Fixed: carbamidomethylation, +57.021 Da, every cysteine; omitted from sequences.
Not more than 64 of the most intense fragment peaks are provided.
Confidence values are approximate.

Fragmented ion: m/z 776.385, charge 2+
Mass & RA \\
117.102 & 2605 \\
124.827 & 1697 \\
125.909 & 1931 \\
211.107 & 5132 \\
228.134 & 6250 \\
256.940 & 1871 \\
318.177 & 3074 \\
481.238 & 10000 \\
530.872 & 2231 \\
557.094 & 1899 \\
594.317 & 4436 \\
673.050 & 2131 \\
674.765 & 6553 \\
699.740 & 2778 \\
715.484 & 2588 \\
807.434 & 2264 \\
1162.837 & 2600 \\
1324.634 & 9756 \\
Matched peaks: y3 +NGK (318.18), y4 +Y (481.24), y5 +I (594.32), y7 +NV (807.43), y12 (1324.63), b2 +VQ (228.13), b2-NH3 (211.11)
Best candidate: VQSDESVNVIYNGK [90%]
Modified residues: none; Intensity explained: 59%; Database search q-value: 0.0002; Protein match: alpha-L-rhamnosidase (BKM63_19730, A0A1J7CF70); Organism: Flavobacterium johnsoniae; Observed mass: 1550.755 Da

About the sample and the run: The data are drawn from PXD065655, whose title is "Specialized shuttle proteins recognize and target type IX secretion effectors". The origin of the sample is Flavobacterium johnsoniae. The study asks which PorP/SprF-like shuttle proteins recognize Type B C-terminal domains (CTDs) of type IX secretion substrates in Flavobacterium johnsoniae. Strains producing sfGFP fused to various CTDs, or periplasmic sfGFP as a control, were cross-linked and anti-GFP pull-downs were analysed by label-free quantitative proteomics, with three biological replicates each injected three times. The sample: strain: CJ1827 (streptomycin-resistant derivative of ATCC 17061); material: cell lysate; medium: Casitone Yeast Extract (CYE); extract: anti-GFP co-immunoprecipitation after DSSO cross-linking. Proteins were digested with trypsin. Instrument = Q Exactive Plus. These are deconvoluted peaks, so an ion of higher charge, the precursor included, can appear at its 1+ m/z.